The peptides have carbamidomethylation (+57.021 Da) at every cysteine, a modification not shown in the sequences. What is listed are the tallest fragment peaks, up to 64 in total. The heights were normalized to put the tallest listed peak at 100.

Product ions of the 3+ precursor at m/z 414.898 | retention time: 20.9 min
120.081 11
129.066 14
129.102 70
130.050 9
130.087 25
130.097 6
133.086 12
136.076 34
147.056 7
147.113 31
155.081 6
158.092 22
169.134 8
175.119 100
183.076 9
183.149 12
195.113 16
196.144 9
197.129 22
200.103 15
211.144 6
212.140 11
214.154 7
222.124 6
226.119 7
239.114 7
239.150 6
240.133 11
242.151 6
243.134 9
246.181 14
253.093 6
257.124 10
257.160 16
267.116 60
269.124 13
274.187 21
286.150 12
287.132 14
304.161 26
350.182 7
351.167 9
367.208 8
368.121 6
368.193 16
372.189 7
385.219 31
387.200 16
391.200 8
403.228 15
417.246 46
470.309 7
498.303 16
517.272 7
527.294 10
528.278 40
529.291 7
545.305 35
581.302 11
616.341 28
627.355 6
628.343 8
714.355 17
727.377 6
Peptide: KQQIEAQIER
Confidence in the match: very high
Formula: C52H91N17O18; Theoretical neutral mass: 1241.6728 Da; From protein: Chromosome partition protein (mukB, B4ET39); Species: Proteus mirabilis; Residues whose order the peaks leave open: K1-Q2
Assignments: b2-H2O++ (120.081); y1-NH3 (158.092); y1 (175.119); internal-AQ (200.103); internal-QI-CO (214.154); b2-H2O (239.150); b2-NH3 (240.133); internal-QI (242.151); internal-IE (243.134); internal-QQ (257.124); b2 (257.160); y2-H2O (286.150); y2-NH3 (287.132); y2 (304.161); b3-H2O (367.208); b3-NH3 (368.193); b3 (385.219); y3 (417.246); a4 (470.309); b4 (498.303); y4-H2O (527.294); y4-NH3 (528.278); y4 (545.305); y5 (616.341); y6-H2O (727.377)

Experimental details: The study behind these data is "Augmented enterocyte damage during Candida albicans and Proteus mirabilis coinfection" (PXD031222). The study's record names Candida albicans and Proteus mirabilis HI4320. Sample details: strain: HI4320; medium: KBM cell culture medium; treatment: none (unconditioned medium); time: 5 h. Proteins were cut into peptides with trypsin. Mass spectrometer: Q Exactive HF.